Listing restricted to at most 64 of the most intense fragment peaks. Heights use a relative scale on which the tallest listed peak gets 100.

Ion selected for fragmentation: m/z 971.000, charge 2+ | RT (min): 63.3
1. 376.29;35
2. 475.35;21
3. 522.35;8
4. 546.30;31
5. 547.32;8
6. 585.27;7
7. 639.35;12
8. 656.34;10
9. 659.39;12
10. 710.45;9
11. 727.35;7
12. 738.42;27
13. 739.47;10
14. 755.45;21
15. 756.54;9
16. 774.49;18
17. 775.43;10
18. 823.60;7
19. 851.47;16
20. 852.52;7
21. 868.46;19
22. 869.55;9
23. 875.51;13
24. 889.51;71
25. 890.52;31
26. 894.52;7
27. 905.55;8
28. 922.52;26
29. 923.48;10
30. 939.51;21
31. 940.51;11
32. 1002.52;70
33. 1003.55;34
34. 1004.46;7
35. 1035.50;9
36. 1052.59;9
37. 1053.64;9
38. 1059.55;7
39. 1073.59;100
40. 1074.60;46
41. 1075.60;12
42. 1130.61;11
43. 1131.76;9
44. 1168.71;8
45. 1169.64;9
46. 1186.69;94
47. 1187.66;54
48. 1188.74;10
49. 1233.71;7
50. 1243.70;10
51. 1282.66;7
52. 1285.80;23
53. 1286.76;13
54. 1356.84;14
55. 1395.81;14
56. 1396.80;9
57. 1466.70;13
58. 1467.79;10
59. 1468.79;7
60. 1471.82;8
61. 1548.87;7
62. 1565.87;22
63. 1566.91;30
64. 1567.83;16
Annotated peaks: 376.29 y3 +SNR; 475.35 y4 +V; 546.30 y5 +A; 659.39 y6 +I; 774.49 y7 +D; 889.51 y8 +D; 1002.52 y9 +L; 1073.59 y10 +A; 1186.69 y11 +L; 1285.80 y12 +V; 1356.84 y13 +A; 1471.82 y14 +D; 585.27 b6; 656.34 b7 +A; 755.45 b8 +V; 868.46 b9 +L; 939.51 b10 +A; 1052.59 b11 +L; 1282.66 b13 +DD; 1395.81 b14 +I; 1466.70 b15 +A; 1565.87 b16 +V; 1168.71 y11-H2O; 1169.64 y11-NH3; 639.35 b7-NH3; 738.42 b8-NH3; 851.47 b9-NH3; 922.52 b10-NH3; 1548.87 b16-NH3; 547.32 y5 isotope; 739.47 b8-NH3 isotope; 756.54 b8 isotope; 775.43 y7 isotope; 852.52 b9-NH3 isotope; 869.55 b9 isotope; 890.52 y8 isotope; 923.48 b10-NH3 isotope; 940.51 b10 isotope; 1003.55 y9 isotope; 1074.60 y10 isotope; 1187.66 y11 isotope; 1286.76 y12 isotope; 1396.80 b14 isotope; 1467.79 b15 isotope
Candidate: [Carbamidomethyl]-GLNGADAVLALDDIAVSNR, probability 40%; alternatively GLNGAD[Carbamidomethyl]AVLALDDIAVSNR, probability 15%
These differ only in where the modification sits.

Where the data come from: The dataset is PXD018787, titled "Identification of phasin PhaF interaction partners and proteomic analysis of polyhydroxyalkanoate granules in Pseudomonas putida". The origin of the sample is Pseudomonas putida KT2440. The sample: strain: KT2440; material: PHA granules; medium: M63 nitrogen-limited minimal medium with 15 mM sodium octanoate; time: 24 hours; extract: sucrose gradient granule isolation. The proteins had been digested by trypsin. Tandem mass spectra were obtained on LTQ Orbitrap Velos by means of CID fragmentation. Low-resolution MS/MS; allow 0.5 m/z on fragment masses.